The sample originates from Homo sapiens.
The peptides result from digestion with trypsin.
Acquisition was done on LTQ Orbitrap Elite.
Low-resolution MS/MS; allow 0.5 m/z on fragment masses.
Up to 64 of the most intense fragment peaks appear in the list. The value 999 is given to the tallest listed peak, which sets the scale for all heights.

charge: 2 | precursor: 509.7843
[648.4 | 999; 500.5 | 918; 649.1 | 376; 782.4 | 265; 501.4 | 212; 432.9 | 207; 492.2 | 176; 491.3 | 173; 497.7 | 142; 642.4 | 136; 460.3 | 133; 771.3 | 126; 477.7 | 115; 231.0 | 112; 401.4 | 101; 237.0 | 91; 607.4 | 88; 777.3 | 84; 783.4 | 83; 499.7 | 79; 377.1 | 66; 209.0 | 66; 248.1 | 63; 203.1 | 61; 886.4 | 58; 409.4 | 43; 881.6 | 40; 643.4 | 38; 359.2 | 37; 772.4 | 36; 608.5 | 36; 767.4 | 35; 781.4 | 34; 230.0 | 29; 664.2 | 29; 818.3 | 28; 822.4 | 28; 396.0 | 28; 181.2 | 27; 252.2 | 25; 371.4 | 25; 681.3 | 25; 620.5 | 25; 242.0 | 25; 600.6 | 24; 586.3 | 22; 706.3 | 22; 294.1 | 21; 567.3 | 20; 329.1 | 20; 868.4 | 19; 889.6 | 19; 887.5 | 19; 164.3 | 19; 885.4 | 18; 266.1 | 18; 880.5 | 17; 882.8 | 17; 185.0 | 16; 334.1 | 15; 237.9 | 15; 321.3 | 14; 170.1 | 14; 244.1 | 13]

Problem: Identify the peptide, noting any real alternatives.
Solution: HVTNPAFTK[Label:2H(4)] (confidence 99%)

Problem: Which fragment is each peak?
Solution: y2 +TK[Label:2H(4)] 252.2 | y6 681.3 | y7 +T 782.4 | y8 +V 881.6 | b2 +HV 237.0 | b6 620.5 | b7 +F 767.4 | a2 209.0 | prec-18^2+ 500.5 | y7 13C 783.4 | y8 13C 882.8

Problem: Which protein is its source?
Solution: SWI/SNF complex subunit SMARCC1 (SMARCC1, Q92922), residues 95 to 103.

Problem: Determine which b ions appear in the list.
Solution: b2, b6 and b7.